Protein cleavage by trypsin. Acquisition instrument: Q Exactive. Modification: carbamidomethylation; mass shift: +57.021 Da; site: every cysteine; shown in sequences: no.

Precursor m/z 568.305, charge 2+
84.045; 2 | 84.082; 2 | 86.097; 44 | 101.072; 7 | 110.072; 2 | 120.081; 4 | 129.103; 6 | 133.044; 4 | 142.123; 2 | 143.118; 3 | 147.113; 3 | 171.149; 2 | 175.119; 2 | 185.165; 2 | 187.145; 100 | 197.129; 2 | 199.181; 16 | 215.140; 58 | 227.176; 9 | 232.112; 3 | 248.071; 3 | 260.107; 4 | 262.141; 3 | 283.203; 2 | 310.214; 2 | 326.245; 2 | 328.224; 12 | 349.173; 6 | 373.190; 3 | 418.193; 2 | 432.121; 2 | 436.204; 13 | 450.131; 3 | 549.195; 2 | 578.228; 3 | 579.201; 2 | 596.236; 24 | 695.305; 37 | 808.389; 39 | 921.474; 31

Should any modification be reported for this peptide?
No modification to report.

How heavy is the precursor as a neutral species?
1134.595 Da, from (m/z − 1.00728) × 2.

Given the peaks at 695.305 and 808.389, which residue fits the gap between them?
The peaks are 113.084 apart, matching leucine or isoleucine (L/I) with residue mass 113.084.

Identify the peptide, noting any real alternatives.
  TLIIVCSSDK, probability 0.99

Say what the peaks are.
ion	m/z
imm(K-NH3)	84.08
imm(L/I)	86.10
y1-H2O	129.10
imm(C(cam))	133.04
y1	147.11
a2	187.15
b2-H2O	197.13
LI-CO internal	199.18
b2	215.14
LI internal	227.18
VC-CO internal	232.11
CS internal	248.07
VC internal	260.11
y2	262.14
b3-H2O	310.21
IIV internal	326.25
b3	328.22
y3	349.17
IVC internal	373.19
y4-H2O	418.19
y4	436.20
CSSD internal	450.13
y5-H2O	578.23
y5	596.24
y6	695.31
y7	808.39
y8	921.47

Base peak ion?
At m/z 187.145: a2, corresponding to the first 2 residues (TL), charge 1+, minus CO.

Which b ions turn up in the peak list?
b2 and b3.

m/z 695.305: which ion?
The signal at m/z 695.305 corresponds to y6, namely the last 6 residues (VCSSDK), charge 1+.

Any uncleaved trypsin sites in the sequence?
No missed sites.